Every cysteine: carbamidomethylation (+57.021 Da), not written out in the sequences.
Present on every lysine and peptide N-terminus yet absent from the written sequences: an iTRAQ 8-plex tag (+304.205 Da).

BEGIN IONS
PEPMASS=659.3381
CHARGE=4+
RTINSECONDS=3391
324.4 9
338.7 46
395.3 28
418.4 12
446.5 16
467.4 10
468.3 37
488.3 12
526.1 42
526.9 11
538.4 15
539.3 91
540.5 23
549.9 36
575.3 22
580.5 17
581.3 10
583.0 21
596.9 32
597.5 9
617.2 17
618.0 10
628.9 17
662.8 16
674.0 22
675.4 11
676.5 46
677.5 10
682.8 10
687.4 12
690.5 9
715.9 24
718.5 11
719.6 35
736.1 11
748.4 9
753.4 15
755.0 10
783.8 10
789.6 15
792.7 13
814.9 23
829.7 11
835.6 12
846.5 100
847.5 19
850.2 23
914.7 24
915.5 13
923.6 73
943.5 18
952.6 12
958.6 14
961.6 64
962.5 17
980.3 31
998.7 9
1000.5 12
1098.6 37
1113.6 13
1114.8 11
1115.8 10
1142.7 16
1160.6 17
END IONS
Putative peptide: YAHLFDLCLVHN[+0.9840]GVDETLGR - very strong, 98%
Modified residues: deamidation on N12
Chemical formula: C110[13C]7H180N31[15N]O35S
Precursor mass error: +0.7 ppm
Measured neutral mass: 2633.323 Da
Stretches of unproven order: L4-F5, C8-L9, G13-V14, T17-R20
Assignments:
338.7 b3²⁺
395.3 b4²⁺ or y7²⁺
446.5 y4
468.3 b1
539.3 b2
540.5 b2 iso1
549.9 y10²⁺
575.3 y5
583.0 b7²⁺
676.5 b3
677.5 b3 iso1
690.5 y6
719.6 b9²⁺
736.1 y13²⁺
789.6 b4 or y7
792.7 y14²⁺
846.5 y8
847.5 y8 iso1
850.2 y15²⁺
914.7 b13-H2O²⁺ or y16-H2O²⁺
923.6 y16²⁺ or b13²⁺
943.5 y9-H2O
961.6 y9
962.5 y9 iso1
980.3 y17²⁺
1098.6 y10

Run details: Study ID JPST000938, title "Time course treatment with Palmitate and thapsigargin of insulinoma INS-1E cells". Sample from Rattus rattus. Sample details: material: INS-1E insulinoma cells; strain: INS-1E. Proteins were proteolysed with trypsin. Acquisition: CID on LTQ Orbitrap Velos. The fragment scans are low resolution (about ±0.5 m/z).